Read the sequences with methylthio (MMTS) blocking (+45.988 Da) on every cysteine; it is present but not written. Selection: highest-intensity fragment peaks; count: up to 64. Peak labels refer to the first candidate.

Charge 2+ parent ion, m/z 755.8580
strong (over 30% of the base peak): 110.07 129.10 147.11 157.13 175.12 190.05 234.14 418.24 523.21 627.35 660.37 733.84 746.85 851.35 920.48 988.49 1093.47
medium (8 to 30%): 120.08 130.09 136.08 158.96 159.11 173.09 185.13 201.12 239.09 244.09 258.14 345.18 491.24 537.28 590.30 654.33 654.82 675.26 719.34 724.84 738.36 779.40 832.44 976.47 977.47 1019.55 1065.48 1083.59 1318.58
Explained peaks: none made
Proposed peptide: unassigned
Neutral mass: 1509.701 Da

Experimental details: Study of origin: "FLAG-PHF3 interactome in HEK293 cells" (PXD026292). The sample originates from Homo sapiens. The sample: strain: HEK293T; material: cells (anti-FLAG immunoprecipitate); treatment: empty vector control; time: 48 h after transfection; extract: glycine eluate, trypsin digest. Digestion was done with trypsin. Spectra were acquired by HCD fragmentation; the instrument was Q Exactive.